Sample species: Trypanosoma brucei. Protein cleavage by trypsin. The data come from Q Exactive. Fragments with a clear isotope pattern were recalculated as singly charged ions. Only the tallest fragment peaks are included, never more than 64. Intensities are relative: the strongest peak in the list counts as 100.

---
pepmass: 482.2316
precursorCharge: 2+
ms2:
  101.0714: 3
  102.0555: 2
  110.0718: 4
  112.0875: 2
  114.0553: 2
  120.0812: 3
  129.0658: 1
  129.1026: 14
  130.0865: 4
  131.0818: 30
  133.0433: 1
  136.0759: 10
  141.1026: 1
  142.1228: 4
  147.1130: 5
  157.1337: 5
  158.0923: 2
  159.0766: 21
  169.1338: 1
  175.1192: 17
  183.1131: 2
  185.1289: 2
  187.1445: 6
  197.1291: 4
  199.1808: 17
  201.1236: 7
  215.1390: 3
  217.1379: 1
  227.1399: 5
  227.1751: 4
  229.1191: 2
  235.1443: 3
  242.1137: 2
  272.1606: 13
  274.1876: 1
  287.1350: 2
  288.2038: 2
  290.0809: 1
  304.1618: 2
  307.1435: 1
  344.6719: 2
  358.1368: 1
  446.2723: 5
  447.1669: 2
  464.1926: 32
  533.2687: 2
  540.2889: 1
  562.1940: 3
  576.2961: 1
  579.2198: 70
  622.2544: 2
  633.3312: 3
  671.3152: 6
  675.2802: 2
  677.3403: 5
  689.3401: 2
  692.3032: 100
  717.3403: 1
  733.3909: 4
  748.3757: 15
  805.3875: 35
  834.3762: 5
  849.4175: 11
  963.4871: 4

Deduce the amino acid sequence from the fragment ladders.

Charge 2+ and m/z 482.2316 put the neutral mass of the precursor at 962.449 Da.

y fragments, read from the C-terminus, starting with one water and one proton (19.018):
y1 175.1192: +156.1014 = R
y2 304.1618: +129.0426 = E
y3 464.1926: +160.0308 = C(+57.02)
y4 579.2198: +115.0272 = D
y5 692.3032: +113.0834 = L/I
y6 805.3875: +113.0843 = L/I
MH+ - last y ion: 158.07 = a gap that may be A + S, or G + T (this step gives no order)

b series, N-terminal residue first, counted from a proton (1.007):
b2 159.0766: +158.0693 = a gap that may be A + S, or G + T (this step gives no order)
b3 272.1606: +113.0840 = L/I

Together the steps give <gap 158.0693>LLDC(cam)ER, with each open stretch written as its mass. L stands for leucine or isoleucine, which have the same mass.

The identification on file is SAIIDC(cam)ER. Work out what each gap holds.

- SA: calculated 158.069, observed 158.0693
Calculated mass 962.449 Da; observed 962.449 Da.

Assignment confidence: very strong
Fragment assignments: 102.0555 [immonium E], 112.0875 [immonium R-17], 131.0818 [a2], 133.0433 [immonium C(cam)], 157.1337 [int. AI-28], 158.0923 [y1-17], 159.0766 [b2], 175.1192 [y1], 185.1289 [int. AI], 199.1808 [int. II-28], 201.1236 [int. ID-28], 227.1751 [int. II], 229.1191 [int. ID], 272.1606 [b3], 287.1350 [y2-17], 290.0809 [int. C(cam)E], 304.1618 [y2], 447.1669 [y3-17], 464.1926 [y3], 562.1940 [y4-17], 579.2198 [y4], 675.2802 [y5-17], 692.3032 [y5], 805.3875 [y6]